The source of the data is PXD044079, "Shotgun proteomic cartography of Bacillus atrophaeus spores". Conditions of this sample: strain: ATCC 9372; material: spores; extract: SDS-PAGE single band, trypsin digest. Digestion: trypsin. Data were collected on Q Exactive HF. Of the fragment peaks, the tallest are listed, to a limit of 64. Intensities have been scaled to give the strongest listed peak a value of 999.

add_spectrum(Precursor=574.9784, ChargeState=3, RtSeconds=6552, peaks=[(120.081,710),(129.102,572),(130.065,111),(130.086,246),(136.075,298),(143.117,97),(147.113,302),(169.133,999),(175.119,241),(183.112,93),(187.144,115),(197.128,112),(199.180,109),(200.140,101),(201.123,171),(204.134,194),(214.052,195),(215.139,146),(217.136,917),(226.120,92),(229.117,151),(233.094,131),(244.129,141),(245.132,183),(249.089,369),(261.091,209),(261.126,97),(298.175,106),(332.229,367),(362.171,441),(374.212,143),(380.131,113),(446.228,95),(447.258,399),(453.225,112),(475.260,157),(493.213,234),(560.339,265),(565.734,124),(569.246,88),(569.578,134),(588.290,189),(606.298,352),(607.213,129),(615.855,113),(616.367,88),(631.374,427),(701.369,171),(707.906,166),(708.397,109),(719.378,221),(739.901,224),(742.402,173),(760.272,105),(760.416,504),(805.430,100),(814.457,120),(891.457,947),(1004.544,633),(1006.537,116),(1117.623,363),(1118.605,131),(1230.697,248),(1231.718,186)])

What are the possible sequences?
{"IMTM[+15.9949]LLIMEALDKGK": "95%"}

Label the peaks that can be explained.
891.46  y8
217.14  a2
1004.54  y9
129.10  y1-H2O
760.42  y7
362.17  int TM[+15.9949]L
631.37  y6
447.26  y4
249.09  int TM[+15.9949]
332.23  y3
1117.62  y10
606.30  b5
147.11  y1
560.34  y5
1230.70  y11
130.09  y1-NH3
493.21  b4
739.90  y13²⁺
719.38  b6
261.09  int ME
204.13  y2
588.29  b5-H2O
245.13  b2
742.40  y7-H2O
201.12  int LD-CO
701.37  b6-H2O
475.26  int TM[+15.9949]LL
229.12  int LD
374.21  int M[+15.9949]LL
244.13  int DK
233.09  int MT
814.46  b7-H2O
380.13  int MTM[+15.9949]
615.86  y11²⁺
805.43  y14²⁺
261.13  int M[+15.9949]L
446.23  y8²⁺

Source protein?
serine-type D-Ala-D-Ala carboxypeptidase (BATR1942_10020, A0ABM5LYH5), residues 68 to 82.

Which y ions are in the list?
y1, y2, y3, y4, y5, y6, y7, y8, y9, y10, y11, y13 and y14.

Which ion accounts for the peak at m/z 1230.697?
Assignment for m/z 1230.697: y11, i.e. the last 11 residues (LLIMEALDKGK), charge 1+.